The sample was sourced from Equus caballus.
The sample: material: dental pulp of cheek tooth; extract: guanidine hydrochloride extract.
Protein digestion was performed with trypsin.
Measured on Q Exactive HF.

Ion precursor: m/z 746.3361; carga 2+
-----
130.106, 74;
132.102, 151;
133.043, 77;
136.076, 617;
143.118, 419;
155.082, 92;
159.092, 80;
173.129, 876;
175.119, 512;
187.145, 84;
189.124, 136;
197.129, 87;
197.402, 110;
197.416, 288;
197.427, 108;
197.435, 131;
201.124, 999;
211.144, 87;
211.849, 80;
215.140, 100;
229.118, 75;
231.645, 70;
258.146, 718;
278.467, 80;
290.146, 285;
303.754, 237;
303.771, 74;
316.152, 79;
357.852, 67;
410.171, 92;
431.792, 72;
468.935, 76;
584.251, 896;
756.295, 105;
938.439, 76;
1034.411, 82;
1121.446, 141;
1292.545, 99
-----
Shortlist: {"SIGISFMGN[+0.9840]YMDR": "98%"}
Modifications: deamidation on N9 | Monoisotopic mass: 1490.6534 Da | Share of listed intensity explained: 62% | Bond coverage: 8 of 12 | Measured neutral mass: 1490.658 Da
Labelled peaks:
-----
130.106, 74 <?>;
132.102, 151 <?>;
133.043, 77 <?>;
136.076, 617 <Imm-Y>;
143.118, 419 <?>;
155.082, 92 <?>;
159.092, 80 <?>;
173.129, 876 <a2>;
175.119, 512 <y1>;
187.145, 84 <?>;
189.124, 136 <?>;
197.129, 87 <?>;
197.402, 110 <?>;
197.416, 288 <?>;
197.427, 108 <?>;
197.435, 131 <?>;
201.124, 999 <b2>;
211.144, 87 <?>;
211.849, 80 <?>;
215.140, 100 <?>;
229.118, 75 <?>;
231.645, 70 <?>;
258.146, 718 <b3>;
278.467, 80 <?>;
290.146, 285 <y2>;
303.754, 237 <?>;
303.771, 74 <?>;
316.152, 79 <?>;
357.852, 67 <?>;
410.171, 92 <?>;
431.792, 72 <?>;
468.935, 76 <?>;
584.251, 896 <y4>;
756.295, 105 <y6>;
938.439, 76 <?>;
1034.411, 82 <y8>;
1121.446, 141 <y9>;
1292.545, 99 <?>
-----